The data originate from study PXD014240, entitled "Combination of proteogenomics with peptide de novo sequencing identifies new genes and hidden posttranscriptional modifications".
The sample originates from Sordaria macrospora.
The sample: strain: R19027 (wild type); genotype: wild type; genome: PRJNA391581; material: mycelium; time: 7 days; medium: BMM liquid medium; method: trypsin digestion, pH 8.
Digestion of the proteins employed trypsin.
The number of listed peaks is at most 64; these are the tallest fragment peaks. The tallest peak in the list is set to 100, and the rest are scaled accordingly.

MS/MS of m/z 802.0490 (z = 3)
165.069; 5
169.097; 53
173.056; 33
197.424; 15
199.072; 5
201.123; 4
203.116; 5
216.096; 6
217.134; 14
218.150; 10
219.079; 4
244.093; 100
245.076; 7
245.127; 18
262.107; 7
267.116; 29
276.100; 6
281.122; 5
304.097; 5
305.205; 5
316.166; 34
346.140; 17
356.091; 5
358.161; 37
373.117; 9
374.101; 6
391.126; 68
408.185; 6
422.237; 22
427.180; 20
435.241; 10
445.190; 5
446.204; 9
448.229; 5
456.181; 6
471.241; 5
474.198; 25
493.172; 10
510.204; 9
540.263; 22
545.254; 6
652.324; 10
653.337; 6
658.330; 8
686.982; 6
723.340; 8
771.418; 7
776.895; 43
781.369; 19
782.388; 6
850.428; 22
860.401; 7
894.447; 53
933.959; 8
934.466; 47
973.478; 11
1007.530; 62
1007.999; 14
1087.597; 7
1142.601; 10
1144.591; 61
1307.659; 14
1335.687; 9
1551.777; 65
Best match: DGAM[+15.9949]FPAFPFYHLIETEGFAK
Confidence in the match: 99%
Other contenders: none
Chemical formula: C115H158N24O31S | Monoisotopic mass: 2403.1246 Da | Mass error: +0.3 ppm | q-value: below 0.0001 | Taxon: Sordaria macrospora
Explained peaks:
int PA 169.097
b2 173.056
y2-NH3 201.123
a3 216.096
int FP-CO 217.134
y2 218.150
int AM[+15.9949] 219.079
b3 244.093
int FP 245.127
int GAM[+15.9949] 276.100
int FPA 316.166
b4-H2O 373.117
b4 391.126
y4 422.237
b5-CH4SO 474.198
y6 652.324
int PFYHL 658.330
int PFYHLI 771.418
y7 781.369
y8 894.447
y16^2 933.959
y9 1007.530
y10 1144.591
y11 1307.659
y13 1551.777